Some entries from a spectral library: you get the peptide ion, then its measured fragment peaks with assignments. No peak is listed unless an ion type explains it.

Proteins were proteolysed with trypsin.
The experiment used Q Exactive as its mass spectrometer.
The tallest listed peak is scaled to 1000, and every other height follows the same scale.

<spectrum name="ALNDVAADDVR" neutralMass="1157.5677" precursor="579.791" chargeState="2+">
<masses>157.13 175.12 185.13 230.08 274.19 329.14 389.21 414.20 504.24 575.27 646.31 745.38 860.40 974.45</masses>
<heights>529 135 250 152 729 118 118 120 49 323 1000 321 188 335</heights>
<annotation>"a2" "y1" "b2" "internal ND" "y2" "internal NDV" "y3" "b4" "y4" "y5" "y6" "y7" "y8" "y9"</annotation>
</spectrum>
Estimated probability: 99%

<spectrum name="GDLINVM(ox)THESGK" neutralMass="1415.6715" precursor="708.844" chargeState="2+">
<masses>147.11 204.13 228.13 258.14 286.14 291.16 509.73 557.26 658.31 676.84 741.35 805.35 840.42 904.42 954.47 1018.46</masses>
<heights>162 37 116 83 1000 145 75 85 132 83 183 157 37 153 250 599</heights>
<annotation>"y1" "y2" "internal IN" "a3" "b3" "y3" "y9(2+)" "y5" "y6" "prec-CH4SO(2+)" "y7-CH4SO" "y7" "y8-CH4SO" "y8" "y9-CH4SO" "y9"</annotation>
</spectrum>
Estimated probability: 99%

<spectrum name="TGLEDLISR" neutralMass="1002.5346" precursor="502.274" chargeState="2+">
<masses>143.12 159.08 171.11 175.12 201.12 215.14 243.13 262.15 272.16 375.23 488.32 603.34 714.37 732.38 845.47 902.49</masses>
<heights>164 225 82 202 21 136 83 165 89 161 327 663 121 1000 209 188</heights>
<annotation>"internal GL-CO" "b2" "internal GL" "y1" "internal IS" "internal LE-CO" "internal LE" "y2" "b3" "y3" "y4" "y5" "y6-H2O" "y6" "y7" "y8"</annotation>
</spectrum>
Estimated probability: 99%

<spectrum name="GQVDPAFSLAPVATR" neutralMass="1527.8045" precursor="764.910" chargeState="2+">
<masses>169.06 169.10 175.12 186.09 284.12 285.15 316.16 383.15 543.32 565.32 614.36 727.44 814.47 961.54 1032.59 1129.63 1244.66 1343.72</masses>
<heights>201 98 140 755 85 59 49 23 358 150 280 126 467 302 54 1000 248 51</heights>
<annotation>"b2-NH3" "internal PA" "y1" "b2" "internal DPA" "b3" "internal PAF" "b4-NH3" "y5" "y11(2+)" "y6" "y7" "y8" "y9" "y10" "y11" "y12" "y13"</annotation>
</spectrum>
Estimated probability: 99%

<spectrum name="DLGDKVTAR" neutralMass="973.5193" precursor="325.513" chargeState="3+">
<masses>158.09 175.12 201.12 229.12 246.15 279.17 287.69 345.20 347.20 364.70 373.71 400.22 446.27 574.36</masses>
<heights>13 264 1000 15 194 99 177 15 743 53 395 59 631 59</heights>
<annotation>"y1-NH3" "y1" "a2" "b2" "y2" "y5-NH3(2+)" "y5(2+)" "y6(2+)" "y3" "y7-H2O(2+)" "y7(2+)" "internal GDKV" "y4" "y5"</annotation>
</spectrum>
Estimated probability: 99%